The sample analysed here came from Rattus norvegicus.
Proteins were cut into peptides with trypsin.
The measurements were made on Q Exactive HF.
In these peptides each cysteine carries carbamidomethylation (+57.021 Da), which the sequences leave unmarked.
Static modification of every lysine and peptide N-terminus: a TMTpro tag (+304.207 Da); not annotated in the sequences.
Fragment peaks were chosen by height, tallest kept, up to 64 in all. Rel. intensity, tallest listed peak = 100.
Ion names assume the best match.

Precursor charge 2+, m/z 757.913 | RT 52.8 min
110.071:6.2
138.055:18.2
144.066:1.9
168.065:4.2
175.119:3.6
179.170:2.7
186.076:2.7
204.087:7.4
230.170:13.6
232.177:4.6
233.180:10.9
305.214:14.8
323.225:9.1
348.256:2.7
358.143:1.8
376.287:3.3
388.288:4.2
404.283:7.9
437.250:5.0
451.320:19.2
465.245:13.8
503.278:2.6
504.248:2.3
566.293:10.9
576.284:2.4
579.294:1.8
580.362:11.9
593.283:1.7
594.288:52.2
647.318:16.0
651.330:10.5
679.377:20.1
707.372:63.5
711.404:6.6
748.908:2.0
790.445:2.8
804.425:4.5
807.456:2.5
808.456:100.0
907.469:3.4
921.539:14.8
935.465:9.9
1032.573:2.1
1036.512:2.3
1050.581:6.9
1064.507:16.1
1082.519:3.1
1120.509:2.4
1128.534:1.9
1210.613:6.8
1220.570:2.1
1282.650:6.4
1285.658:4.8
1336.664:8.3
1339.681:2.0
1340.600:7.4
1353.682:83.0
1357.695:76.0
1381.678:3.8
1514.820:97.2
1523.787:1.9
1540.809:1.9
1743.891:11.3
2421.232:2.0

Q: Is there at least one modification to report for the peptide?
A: No modifications to list.

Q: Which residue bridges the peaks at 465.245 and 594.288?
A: The separation is 129.043, consistent with glutamate (E) at residue mass 129.043.

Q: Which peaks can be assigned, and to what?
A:
y1 +K 451.320
y2 +E 580.362
y3 +M 711.404
y4 +P 808.456
y5 +L 921.539
y6 +E 1050.581
b1 +C 465.245
b2 +E 594.288
b3 +L 707.372
b4 +P 804.425
b5 +M 935.465
b6 +E 1064.507
y4-H2O 790.445
y6-H2O 1032.573
a1 437.250
a2 566.293
a3 679.377
a5 907.469
a6 1036.512
p-H2O^2 748.908
p 1514.820
internal-PME 358.143
tag ion 305.214

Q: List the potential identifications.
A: {"CELPMEK": 0.99}